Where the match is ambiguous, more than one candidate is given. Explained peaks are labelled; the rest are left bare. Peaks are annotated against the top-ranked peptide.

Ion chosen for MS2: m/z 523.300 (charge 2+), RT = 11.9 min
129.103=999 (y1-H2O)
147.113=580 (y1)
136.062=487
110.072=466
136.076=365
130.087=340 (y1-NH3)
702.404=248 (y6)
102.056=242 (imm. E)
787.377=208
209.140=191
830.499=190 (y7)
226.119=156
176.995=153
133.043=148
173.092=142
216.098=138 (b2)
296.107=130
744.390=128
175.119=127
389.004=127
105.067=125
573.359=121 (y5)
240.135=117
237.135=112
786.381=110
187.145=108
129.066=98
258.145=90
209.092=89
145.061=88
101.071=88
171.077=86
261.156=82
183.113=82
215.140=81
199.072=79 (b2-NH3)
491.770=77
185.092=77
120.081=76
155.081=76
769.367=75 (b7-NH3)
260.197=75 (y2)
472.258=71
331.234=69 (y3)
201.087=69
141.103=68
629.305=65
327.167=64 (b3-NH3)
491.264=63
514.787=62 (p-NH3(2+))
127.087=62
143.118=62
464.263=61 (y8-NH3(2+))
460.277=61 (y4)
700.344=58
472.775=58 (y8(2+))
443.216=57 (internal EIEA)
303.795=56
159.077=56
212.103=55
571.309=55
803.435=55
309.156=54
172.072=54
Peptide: TNKEIEAIK
Confidence: 99%
Formula: C45H80N12O16; Explained intensity: 40%; Bonds covered: 8 of 8; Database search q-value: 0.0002; Measured neutral mass: 1044.585 Da

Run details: Species sampled: Actinia fragacea. Recorded for this sample: extract: SDT buffer protein extract, trypsin digest. Proteolytic enzyme: trypsin. Instrument used: Q Exactive HF. Fragmentation used: HCD.